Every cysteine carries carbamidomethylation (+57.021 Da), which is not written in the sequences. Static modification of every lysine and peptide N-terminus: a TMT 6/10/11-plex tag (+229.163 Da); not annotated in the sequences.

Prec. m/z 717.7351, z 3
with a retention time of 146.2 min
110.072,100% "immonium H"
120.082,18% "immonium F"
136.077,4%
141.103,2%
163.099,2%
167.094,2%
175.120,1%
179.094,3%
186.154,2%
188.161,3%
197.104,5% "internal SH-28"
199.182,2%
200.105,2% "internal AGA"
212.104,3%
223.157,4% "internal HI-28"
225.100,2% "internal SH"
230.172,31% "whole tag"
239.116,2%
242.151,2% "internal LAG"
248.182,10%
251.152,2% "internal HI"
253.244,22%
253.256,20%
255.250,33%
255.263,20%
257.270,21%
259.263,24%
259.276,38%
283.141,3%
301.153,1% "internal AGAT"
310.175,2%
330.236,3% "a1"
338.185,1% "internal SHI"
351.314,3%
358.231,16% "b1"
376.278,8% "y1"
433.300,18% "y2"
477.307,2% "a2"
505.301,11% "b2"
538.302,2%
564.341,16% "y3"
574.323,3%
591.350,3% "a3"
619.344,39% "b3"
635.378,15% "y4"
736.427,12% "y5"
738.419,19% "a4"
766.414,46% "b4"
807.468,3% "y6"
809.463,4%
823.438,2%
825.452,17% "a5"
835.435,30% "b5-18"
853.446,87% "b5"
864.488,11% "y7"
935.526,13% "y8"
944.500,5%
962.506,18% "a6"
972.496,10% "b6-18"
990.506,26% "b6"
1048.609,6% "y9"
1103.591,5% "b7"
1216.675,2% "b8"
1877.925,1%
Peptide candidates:
#1 QFNFSHILAGATAMGK (confidence 99%)
Modified residues: only the fixed ones
Elemental formula: C92[13C]8H157N23[15N]2O25S
Theoretical neutral mass: 2150.1712 Da
Bonds covered: 15 of 15
Precursor neutral mass: 2150.183 Da
Residues whose order the peaks leave open: none

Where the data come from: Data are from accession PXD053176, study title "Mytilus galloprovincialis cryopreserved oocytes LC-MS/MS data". The sample was taken from Mytilus galloprovincialis. Sample conditions: material: oocytes; multiplexed conditions: seawater control, DMSO 1.5 M, ethylene glycol 1.5 M, each cryoprotectant with flash freezing or monitored slow freezing; fraction: 8. Enzyme: trypsin. Recorded on LTQ Orbitrap Elite.